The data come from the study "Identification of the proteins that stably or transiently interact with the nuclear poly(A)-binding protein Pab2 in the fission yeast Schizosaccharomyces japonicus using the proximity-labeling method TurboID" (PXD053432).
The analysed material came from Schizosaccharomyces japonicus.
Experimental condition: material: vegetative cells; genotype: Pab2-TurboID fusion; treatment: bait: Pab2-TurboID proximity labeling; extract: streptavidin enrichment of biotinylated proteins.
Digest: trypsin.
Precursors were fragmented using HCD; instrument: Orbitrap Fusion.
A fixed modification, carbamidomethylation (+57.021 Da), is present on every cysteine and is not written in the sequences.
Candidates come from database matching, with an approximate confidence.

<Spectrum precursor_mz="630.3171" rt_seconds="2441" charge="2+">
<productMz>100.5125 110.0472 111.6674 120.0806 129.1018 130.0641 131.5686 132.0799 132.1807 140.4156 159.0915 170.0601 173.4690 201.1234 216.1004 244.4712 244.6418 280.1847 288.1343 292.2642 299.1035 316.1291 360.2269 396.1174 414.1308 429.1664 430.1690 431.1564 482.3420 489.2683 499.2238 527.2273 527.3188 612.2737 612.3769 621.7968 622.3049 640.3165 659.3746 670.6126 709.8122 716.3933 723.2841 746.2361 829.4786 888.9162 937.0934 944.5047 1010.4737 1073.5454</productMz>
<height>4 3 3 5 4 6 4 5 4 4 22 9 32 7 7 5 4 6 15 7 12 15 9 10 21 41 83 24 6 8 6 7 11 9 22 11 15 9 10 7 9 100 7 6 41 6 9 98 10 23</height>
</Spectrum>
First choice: WEDIGGLENVK
Match probability: 99%
PTMs: none | Elemental formula: C56H86N14O19 | Backbone bonds with an ion: 7 of 10 | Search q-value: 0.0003 | Measured neutral mass: 1258.620 Da
Explained peaks:
360.2269	y3
489.2683	y4
659.3746	y6
716.3933	y7
829.4786	y8
944.5047	y9
1073.5454	y10
316.1291	b2
431.1564	b3
129.1018	y1-H2O
288.1343	a2
159.0915	imm. W